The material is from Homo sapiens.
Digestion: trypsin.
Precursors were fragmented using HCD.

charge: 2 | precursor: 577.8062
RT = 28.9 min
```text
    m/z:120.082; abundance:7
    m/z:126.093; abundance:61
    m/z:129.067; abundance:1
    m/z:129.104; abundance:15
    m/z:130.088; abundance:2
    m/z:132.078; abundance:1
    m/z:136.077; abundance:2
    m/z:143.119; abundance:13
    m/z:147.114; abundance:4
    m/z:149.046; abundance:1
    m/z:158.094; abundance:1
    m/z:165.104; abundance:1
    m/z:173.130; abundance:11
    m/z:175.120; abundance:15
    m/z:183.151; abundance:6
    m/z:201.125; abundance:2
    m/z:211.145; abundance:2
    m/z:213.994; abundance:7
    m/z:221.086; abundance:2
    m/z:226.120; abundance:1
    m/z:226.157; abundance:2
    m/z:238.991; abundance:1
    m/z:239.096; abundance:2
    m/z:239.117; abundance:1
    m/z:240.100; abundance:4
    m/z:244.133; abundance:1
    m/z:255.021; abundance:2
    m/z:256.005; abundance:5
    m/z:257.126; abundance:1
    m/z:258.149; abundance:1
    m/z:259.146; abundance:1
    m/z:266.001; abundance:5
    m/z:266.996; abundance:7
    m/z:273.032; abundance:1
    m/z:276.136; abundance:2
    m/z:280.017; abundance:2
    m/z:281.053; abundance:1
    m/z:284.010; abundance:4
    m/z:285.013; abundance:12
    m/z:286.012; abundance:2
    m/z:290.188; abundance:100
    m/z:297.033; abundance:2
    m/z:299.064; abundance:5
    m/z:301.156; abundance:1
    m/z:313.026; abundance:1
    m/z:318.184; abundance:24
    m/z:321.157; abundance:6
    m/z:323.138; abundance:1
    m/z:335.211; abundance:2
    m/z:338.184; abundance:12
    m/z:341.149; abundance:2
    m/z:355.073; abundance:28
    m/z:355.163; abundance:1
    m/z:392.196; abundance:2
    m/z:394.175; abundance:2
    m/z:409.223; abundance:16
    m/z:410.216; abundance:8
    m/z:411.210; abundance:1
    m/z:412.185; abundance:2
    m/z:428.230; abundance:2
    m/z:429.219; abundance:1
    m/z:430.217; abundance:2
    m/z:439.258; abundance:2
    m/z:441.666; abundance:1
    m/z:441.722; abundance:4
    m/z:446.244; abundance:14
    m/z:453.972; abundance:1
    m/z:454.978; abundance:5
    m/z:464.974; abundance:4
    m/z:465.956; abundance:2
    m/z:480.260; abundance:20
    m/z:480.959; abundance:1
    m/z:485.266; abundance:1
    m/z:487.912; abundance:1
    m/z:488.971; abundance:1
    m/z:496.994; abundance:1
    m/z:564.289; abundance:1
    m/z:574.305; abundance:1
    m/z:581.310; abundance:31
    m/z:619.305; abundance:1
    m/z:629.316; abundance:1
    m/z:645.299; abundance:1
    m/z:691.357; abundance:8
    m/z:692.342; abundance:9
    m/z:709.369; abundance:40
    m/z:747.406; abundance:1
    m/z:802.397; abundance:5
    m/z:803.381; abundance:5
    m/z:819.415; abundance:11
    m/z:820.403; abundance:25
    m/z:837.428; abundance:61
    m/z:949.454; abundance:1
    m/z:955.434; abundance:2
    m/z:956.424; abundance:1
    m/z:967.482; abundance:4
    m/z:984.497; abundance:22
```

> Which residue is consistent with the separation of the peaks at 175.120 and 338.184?
That is a gap of 163.064, so it matches tyrosine (Y) (residue mass 163.063).

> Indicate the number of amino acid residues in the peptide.
A total of 9 residues.

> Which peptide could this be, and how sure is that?
[Acetyl]-KFQQTAAYR [98%]

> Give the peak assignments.
290.188 → a2
837.428 → y7
709.369 → y6
581.310 → y5
820.403 → y7-NH3
318.184 → b2
984.497 → y8
480.260 → y4
409.223 → y3
175.120 → y1
446.244 → b3
143.119 → a1
338.184 → y2
819.415 → y7-H2O
692.342 → y6-NH3
691.357 → y6-H2O
410.216 → y7-H2O++
120.082 → imm(F)
321.157 → y2-NH3
276.136 → int FQ
392.196 → y3-NH3
136.077 → imm(Y)
428.230 → b3-H2O
226.120 → int TAA-H2O
301.156 → b2-NH3
574.305 → b4
429.219 → b3-NH3
257.126 → int QQ
158.094 → y1-NH3
244.133 → int TAA

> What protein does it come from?
Leucine zipper transcription factor-like protein 1 (LZTFL1, Q9NQ48), residues 264 to 272.

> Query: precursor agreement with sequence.
Calculated m/z: 577.8013; error: +8.5 ppm.